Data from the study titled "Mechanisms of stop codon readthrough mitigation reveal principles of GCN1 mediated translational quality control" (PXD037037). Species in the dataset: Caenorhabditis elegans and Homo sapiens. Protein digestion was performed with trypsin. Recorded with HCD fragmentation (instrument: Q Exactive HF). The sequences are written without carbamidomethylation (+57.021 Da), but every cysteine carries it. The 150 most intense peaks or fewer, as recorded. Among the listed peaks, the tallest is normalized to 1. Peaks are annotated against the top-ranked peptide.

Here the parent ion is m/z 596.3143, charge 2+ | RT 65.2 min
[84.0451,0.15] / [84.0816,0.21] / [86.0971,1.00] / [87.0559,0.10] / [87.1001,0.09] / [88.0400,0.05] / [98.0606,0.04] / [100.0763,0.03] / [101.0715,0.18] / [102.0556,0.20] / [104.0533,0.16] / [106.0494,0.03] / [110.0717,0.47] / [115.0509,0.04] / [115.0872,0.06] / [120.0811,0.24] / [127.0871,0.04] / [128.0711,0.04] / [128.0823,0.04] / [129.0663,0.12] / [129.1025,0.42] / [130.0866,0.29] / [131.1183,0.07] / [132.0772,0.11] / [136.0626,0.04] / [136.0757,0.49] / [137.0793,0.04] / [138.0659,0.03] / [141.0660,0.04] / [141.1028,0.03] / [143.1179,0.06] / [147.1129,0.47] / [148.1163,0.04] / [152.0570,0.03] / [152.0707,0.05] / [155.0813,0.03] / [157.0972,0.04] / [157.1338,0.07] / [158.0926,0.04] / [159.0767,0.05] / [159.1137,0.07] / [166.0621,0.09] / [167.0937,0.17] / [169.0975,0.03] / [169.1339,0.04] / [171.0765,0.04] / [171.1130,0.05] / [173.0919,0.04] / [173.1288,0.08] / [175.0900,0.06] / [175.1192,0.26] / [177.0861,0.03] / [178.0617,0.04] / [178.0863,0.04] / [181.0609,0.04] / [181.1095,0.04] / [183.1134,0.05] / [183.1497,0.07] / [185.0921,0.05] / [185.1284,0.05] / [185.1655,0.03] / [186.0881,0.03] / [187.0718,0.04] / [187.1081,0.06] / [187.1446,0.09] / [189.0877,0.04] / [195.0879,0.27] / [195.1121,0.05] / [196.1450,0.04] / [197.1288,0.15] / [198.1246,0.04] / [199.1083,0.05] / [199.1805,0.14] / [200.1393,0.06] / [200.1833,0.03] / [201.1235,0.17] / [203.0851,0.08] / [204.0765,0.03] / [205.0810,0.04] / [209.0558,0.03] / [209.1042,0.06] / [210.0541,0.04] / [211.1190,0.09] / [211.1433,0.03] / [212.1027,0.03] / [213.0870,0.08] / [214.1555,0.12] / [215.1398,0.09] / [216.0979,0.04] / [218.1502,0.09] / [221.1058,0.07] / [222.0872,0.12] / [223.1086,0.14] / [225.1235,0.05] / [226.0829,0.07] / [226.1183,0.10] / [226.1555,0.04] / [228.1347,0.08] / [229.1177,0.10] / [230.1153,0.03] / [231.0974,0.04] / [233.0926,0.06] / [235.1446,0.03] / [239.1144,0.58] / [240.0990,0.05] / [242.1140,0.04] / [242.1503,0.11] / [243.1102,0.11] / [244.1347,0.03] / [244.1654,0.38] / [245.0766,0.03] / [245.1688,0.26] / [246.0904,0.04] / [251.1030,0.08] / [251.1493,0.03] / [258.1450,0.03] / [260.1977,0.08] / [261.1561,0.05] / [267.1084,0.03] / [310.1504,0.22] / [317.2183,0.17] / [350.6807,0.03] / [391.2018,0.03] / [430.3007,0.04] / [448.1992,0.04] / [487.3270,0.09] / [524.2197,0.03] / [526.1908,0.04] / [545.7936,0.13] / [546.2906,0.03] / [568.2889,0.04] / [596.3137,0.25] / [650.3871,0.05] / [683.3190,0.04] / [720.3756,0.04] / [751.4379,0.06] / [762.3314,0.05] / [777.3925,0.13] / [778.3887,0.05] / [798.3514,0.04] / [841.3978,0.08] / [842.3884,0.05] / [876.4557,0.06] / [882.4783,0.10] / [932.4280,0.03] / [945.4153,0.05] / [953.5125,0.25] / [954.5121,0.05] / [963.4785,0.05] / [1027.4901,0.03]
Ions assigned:
- y1, 147.1129
- y2, 260.1977
- y3, 317.2183
- y4, 430.3007
- y5, 487.3270
- y5++, 244.1654
- y6, 650.3871
- y7, 751.4379
- y8, 882.4783
- y9, 953.5125
- y10++, 545.7936
- b2, 239.1144
- b3, 310.1504
- b7, 762.3314
- b9, 932.4280
- y1-H2O, 129.1025
- y1-NH3, 130.0866
- b2-H2O, 221.1058
- a2, 211.1190
- p++, 596.3137
- int GI-CO, 143.1179
- int GI, 171.1130
- int AM-CO, 175.0900
- int HA-CO, 181.1095
- int AM, 203.0851
- int HA, 209.1042
- int GIG, 228.1347
- Imm-K-NH3, 84.0816
- Imm-L/I, 86.0971
- Imm-M, 104.0533
- Imm-H, 110.0717
- Imm-Y, 136.0757
- Imm-L/I isotope, 87.1001
- Imm-Y isotope, 137.0793
- y1 isotope, 148.1163
- y10++ isotope, 546.2906
- y9 isotope, 954.5121
Ranking:
1. THAMTYGIGLK (near certain)
Modified residues: none
Precursor error: +1.9 ppm
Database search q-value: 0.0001
Protein match: Electron transfer flavoprotein-ubiquinone oxidoreductase, mitochondrial (let-721, Q11190)
Taxon: Caenorhabditis elegans
Order taken from the database: none